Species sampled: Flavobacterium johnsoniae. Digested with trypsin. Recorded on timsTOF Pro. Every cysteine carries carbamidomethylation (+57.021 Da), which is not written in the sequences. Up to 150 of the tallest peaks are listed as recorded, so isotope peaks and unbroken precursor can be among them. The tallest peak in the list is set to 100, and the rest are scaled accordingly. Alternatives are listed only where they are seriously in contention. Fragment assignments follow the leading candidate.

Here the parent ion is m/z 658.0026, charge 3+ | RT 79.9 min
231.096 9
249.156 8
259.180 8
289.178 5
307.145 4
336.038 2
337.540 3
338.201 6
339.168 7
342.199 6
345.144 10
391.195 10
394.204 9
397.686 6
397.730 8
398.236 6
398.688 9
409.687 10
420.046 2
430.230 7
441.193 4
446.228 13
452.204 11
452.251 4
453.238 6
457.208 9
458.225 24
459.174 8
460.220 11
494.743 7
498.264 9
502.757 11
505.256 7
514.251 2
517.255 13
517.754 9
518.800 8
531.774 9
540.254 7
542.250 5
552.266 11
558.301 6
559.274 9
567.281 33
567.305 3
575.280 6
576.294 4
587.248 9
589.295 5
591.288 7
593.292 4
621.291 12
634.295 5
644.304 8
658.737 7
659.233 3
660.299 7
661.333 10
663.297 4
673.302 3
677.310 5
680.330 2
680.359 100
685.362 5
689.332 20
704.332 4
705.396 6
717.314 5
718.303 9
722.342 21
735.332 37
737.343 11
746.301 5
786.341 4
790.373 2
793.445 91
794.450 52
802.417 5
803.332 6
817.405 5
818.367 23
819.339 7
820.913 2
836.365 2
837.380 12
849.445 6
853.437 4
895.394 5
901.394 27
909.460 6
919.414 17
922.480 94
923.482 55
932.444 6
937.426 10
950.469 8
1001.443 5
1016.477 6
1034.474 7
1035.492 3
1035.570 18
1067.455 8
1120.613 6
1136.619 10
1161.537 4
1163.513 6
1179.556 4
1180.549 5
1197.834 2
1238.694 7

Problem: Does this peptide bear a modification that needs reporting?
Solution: No reportable modification.

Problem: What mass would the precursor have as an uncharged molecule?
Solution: The calculation (m/z − 1.00728) × 3 returns 1970.986 Da.

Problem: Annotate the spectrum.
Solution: 452.251 y4 | 567.281 y5 | 680.359 y6 | 793.445 y7 | 922.480 y8 | 1035.570 y9 | 1136.619 y10 | 231.096 b2 | 345.144 b3 | 458.225 b4 | 621.291 b5 | 735.332 b6 | 937.426 b8 | 1179.556 b10 | 453.238 y8-NH3²⁺ | 441.193 b4-NH3 | 717.314 b6-H2O | 718.303 b6-NH3 | 818.367 b7-H2O | 919.414 b8-H2O | 1161.537 b10-H2O | 430.230 a4 | 593.292 a5 | 391.195 internal NIY | 794.450 y7 13C | 923.482 y8 13C | 1180.549 b10 13C

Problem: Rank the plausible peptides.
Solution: {"TENIYNTTLEIIDYAAK": 0.99}